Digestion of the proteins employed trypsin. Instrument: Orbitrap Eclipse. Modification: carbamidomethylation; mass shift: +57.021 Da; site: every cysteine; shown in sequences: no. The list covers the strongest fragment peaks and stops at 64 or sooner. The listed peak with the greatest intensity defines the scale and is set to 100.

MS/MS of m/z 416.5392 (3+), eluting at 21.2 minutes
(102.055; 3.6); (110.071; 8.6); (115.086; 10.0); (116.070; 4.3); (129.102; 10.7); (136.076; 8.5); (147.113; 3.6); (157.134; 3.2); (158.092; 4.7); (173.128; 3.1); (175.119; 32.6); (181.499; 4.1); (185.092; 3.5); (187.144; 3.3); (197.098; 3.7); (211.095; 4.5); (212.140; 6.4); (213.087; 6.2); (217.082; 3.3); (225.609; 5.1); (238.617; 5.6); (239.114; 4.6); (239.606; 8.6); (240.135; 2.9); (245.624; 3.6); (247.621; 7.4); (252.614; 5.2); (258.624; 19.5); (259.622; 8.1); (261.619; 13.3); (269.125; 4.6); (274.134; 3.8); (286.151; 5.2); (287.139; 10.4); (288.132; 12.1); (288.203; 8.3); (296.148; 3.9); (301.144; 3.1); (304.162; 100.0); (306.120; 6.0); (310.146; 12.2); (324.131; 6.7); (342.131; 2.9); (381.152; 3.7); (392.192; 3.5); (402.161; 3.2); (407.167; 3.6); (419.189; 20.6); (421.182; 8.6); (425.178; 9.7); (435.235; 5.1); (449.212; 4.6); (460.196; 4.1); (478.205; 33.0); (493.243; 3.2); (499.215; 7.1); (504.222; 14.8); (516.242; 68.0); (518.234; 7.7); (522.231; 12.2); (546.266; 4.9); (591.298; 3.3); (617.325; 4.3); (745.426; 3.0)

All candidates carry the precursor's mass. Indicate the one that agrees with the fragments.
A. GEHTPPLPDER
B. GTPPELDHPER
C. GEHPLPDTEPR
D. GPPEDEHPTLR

Option A, GEHTPPLPDER.

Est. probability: 0.99
Peak annotations: {"y1": 175.12, "y2": 304.16, "y3": 419.19, "y4": 516.24, "y4²⁺": 258.62, "b3": 324.13, "b4": 425.18, "b5": 522.23, "b5²⁺": 261.62, "b6²⁺": 310.15, "y1-NH3": 158.09, "y2-H2O": 286.15, "y3-NH3": 402.16, "y4-NH3": 499.22, "b3-H2O": 306.12, "b4-H2O": 407.17, "b5-H2O": 504.22, "b5-H2O²⁺": 252.61, "b6-H2O²⁺": 301.14, "internal PD-CO": 185.09, "internal PD": 213.09, "internal HT": 239.11, "internal PDE": 342.13, "imm. E": 102.06, "imm. H": 110.07}